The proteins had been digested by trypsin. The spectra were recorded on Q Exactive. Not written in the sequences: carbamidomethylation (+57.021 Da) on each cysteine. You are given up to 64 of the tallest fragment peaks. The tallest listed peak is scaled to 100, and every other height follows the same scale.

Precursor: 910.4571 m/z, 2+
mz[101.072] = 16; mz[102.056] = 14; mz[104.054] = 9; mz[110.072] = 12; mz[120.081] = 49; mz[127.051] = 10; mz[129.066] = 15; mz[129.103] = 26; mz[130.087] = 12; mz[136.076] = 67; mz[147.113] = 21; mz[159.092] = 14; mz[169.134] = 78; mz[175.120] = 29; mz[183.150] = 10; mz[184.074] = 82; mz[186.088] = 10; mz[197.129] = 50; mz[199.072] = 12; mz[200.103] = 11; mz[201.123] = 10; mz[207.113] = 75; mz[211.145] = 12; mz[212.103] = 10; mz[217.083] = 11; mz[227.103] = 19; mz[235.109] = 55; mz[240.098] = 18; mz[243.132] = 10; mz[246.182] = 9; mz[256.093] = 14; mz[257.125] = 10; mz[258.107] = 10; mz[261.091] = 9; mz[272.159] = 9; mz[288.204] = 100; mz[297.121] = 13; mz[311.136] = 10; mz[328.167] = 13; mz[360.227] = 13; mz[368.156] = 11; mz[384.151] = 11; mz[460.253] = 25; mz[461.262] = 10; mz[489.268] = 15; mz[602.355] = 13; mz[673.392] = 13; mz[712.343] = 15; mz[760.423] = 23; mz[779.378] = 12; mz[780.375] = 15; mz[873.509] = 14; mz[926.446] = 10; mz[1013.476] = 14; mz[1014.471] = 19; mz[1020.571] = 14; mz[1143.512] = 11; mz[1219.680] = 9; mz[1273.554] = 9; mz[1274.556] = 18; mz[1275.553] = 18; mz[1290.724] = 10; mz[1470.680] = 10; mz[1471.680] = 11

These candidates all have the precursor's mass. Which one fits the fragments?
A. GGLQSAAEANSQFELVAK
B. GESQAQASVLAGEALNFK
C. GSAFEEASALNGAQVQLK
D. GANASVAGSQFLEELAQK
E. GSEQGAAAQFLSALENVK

E fits best. b and y ions matched in the spectrum: 1 for A, 2 for B, 1 for C, 2 for D and 11 for E.

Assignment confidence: 90%
Marked peaks: [(147.113, "y1 +K"), (246.182, "y2 +V"), (360.227, "y3 +N"), (489.268, "y4 +E"), (602.355, "y5 +L"), (673.392, "y6 +A"), (760.423, "y7 +S"), (873.509, "y8 +L"), (1020.571, "y9 +F"), (1219.680, "y11 +AQ"), (1290.724, "y12 +A"), (129.103, "y1-H2O"), (130.087, "y1-NH3"), (127.051, "b2-H2O"), (256.093, "b3-H2O"), (384.151, "b4-H2O"), (101.072, "immonium Q"), (102.056, "immonium E"), (120.081, "immonium F")]